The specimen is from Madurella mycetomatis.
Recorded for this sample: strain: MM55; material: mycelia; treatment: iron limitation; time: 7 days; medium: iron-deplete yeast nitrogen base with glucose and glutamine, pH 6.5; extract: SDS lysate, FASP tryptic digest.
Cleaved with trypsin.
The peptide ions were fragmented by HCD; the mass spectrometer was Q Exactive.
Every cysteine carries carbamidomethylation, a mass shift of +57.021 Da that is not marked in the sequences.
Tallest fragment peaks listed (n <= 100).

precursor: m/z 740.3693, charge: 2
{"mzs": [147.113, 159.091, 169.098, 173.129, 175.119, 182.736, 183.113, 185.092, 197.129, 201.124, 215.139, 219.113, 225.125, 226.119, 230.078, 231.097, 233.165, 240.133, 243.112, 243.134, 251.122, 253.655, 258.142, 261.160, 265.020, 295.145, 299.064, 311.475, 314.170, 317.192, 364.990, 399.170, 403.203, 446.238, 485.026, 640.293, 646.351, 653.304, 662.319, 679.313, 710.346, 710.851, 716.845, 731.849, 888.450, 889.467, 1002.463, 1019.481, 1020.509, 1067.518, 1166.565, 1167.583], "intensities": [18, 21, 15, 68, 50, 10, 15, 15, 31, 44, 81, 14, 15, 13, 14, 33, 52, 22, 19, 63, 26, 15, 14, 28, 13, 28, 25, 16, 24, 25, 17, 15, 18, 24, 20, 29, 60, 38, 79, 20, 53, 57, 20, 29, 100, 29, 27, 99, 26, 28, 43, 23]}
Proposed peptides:
1. ELAFMNQSLEAAR [99%]
Modifications: none
Formula: C63H102N18O21S
Matched intensity: 38%
Bonds covered: 8 of 12
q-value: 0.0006
From protein: rRNA-processing protein EBP2 (MMYC01_204441, A0A175W5N6)
Location: 215-227
Taxon: Madurella mycetomatis
Precursor neutral mass: 1478.724 Da
Fragment annotation:
175.119 → y1
215.139 → a2
225.125 → b2-H2O
243.134 → b2
314.170 → b3
317.192 → y3
446.238 → y4
646.351 → y6
731.849 → prec-NH3++
888.450 → y8
1002.463 → y9-NH3
1019.481 → y9
1166.565 → y10